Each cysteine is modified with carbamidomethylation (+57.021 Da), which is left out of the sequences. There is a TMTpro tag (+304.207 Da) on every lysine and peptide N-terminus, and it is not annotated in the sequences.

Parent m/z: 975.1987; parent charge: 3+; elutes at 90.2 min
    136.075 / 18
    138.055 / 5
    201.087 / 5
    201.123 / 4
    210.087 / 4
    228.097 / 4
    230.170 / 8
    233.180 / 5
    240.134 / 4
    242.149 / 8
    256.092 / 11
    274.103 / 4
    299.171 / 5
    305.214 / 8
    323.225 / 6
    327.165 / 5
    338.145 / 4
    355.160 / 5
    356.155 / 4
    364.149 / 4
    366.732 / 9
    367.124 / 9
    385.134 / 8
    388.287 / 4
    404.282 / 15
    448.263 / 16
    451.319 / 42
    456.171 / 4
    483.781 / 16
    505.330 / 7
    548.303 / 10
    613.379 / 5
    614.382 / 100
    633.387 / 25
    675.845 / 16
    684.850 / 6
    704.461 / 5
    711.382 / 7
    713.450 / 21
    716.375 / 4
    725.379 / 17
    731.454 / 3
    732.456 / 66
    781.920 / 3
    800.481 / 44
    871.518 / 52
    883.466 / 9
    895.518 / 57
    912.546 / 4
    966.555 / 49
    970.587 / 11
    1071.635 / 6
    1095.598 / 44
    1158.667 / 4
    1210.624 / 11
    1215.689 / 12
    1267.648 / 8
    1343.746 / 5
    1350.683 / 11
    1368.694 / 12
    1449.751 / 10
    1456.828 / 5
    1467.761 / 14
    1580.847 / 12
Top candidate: VTQVYAEN[Deamidated]GTVLQGSTVASVYK
Assignment confidence: 99%
PTMs: deamidation on N8; Formula: C118[13C]14H213N27[15N]4O42; Matched intensity: 78%; Neutral mass: 2922.574 Da; Stretches of unproven order: none
Assignments:
    136.075 / 18 "Imm-Y"
    138.055 / 5 "unknown"
    201.087 / 5 "internal AE"
    201.123 / 4 "internal TV"
    210.087 / 4 "unknown"
    228.097 / 4 "unknown"
    230.170 / 8 "unknown"
    233.180 / 5 "unknown"
    240.134 / 4 "unknown"
    242.149 / 8 "internal LQ"
    256.092 / 11 "internal N[Deamidated]GT-H2O"
    274.103 / 4 "internal N[Deamidated]GT"
    299.171 / 5 "internal LQG"
    305.214 / 8 "cleaved tag"
    323.225 / 6 "unknown"
    327.165 / 5 "unknown"
    338.145 / 4 "unknown"
    355.160 / 5 "unknown"
    356.155 / 4 "unknown"
    364.149 / 4 "internal YAE"
    366.732 / 9 "unknown"
    367.124 / 9 "unknown"
    385.134 / 8 "unknown"
    388.287 / 4 "unknown"
    404.282 / 15 "b1"
    448.263 / 16 "unknown"
    451.319 / 42 "y1"
    456.171 / 4 "unknown"
    483.781 / 16 "unknown"
    505.330 / 7 "b2"
    548.303 / 10 "unknown"
    613.379 / 5 "unknown"
    614.382 / 100 "y2"
    633.387 / 25 "b3"
    675.845 / 16 "unknown"
    684.850 / 6 "unknown"
    704.461 / 5 "a4"
    711.382 / 7 "unknown"
    713.450 / 21 "y3"
    716.375 / 4 "unknown"
    725.379 / 17 "unknown"
    731.454 / 3 "unknown"
    732.456 / 66 "b4"
    781.920 / 3 "unknown"
    800.481 / 44 "y4"
    871.518 / 52 "y5"
    883.466 / 9 "unknown"
    895.518 / 57 "b5"
    912.546 / 4 "unknown"
    966.555 / 49 "b6"
    970.587 / 11 "y6"
    1071.635 / 6 "y7"
    1095.598 / 44 "b7"
    1158.667 / 4 "y8"
    1210.624 / 11 "b8"
    1215.689 / 12 "y9"
    1267.648 / 8 "b9"
    1343.746 / 5 "y10"
    1350.683 / 11 "b10-H2O"
    1368.694 / 12 "b10"
    1449.751 / 10 "b11-H2O"
    1456.828 / 5 "y11"
    1467.761 / 14 "b11"
    1580.847 / 12 "b12"

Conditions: The specimen is from Homo sapiens. Protease: trypsin. Fragmentation was carried out by HCD, with Orbitrap Exploris 480 as the instrument.